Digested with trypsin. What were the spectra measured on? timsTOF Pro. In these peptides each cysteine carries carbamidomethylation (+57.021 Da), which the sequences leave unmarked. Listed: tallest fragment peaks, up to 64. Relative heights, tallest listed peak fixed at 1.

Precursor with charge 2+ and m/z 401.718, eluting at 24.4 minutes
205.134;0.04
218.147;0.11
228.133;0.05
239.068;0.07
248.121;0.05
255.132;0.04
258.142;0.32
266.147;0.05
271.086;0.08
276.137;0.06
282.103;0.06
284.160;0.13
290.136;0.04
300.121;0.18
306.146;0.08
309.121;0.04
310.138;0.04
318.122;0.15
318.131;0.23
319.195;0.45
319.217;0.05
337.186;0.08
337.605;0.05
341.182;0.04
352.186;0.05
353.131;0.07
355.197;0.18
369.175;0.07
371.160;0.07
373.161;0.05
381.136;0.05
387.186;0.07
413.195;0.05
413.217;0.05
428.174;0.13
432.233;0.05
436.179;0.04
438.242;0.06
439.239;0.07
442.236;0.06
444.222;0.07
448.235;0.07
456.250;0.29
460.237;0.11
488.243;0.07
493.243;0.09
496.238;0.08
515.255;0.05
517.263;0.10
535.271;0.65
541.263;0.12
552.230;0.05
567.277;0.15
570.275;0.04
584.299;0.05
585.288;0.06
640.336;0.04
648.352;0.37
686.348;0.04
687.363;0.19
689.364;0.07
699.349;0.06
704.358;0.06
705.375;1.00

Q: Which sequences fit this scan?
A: {"PGISETAK": "high"}

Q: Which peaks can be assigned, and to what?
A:
* 218.147 = y2
* 258.142 = int(GIS)
* 318.131 = int(SET)
* 319.195 = y3
* 337.186 = b4-H2O
* 355.197 = b4
* 387.186 = int(GISE)
* 448.235 = y4
* 517.263 = y5-H2O
* 535.271 = y5
* 567.277 = b6-H2O
* 585.288 = b6
* 648.352 = y6
* 687.363 = y7-H2O
* 705.375 = y7